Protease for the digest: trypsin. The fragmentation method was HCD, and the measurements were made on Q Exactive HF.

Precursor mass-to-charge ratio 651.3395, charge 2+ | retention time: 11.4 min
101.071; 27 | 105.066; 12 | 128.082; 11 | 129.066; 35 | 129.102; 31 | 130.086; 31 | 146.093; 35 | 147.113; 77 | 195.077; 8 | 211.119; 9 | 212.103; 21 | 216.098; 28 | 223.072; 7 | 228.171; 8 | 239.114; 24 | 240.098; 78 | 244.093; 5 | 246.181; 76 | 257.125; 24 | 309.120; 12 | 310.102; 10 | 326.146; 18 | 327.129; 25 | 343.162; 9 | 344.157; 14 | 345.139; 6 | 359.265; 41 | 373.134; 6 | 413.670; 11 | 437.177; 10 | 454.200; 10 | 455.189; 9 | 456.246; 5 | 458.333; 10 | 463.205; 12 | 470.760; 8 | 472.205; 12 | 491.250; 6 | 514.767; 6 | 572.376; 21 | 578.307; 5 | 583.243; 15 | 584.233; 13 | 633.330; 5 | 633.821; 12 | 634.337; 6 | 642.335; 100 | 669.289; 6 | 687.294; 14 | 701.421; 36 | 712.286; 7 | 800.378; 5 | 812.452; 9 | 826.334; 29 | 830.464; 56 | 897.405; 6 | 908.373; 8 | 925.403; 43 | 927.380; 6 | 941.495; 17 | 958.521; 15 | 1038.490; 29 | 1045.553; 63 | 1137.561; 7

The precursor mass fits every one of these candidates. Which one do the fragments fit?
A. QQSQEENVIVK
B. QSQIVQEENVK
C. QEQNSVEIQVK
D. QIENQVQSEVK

A - QQSQEENVIVK. Match counts for b and y ions: 11 for A, 5 for B, 2 for C and 2 for D.

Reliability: 99%
Ion assignments:
a1	101.071
y1-H2O	129.102
y1-NH3	130.086
y1	147.113
QS internal	216.098
y2-H2O	228.171
b2-H2O	239.114
b2-NH3	240.098
EN internal	244.093
y2	246.181
b2	257.125
b3-H2O	326.146
b3-NH3	327.129
ENV internal	343.162
b3	344.157
SQE internal	345.139
y3	359.265
EEN internal	373.134
b4-H2O	454.200
b4-NH3	455.189
ENVI internal	456.246
y4	458.333
y8-H2O++	470.760
EENV internal	472.205
y9-NH3++	514.767
y5	572.376
y10-H2O++	578.307
b5-H2O	583.243
b5-NH3	584.233
precursor-H2O++	642.335
y6	701.421
b6-H2O	712.286
y7-H2O	812.452
b7-H2O	826.334
y7	830.464
b8-H2O	925.403
y8-NH3	941.495
y8	958.521
b9-H2O	1038.490
y9	1045.553
b10-H2O	1137.561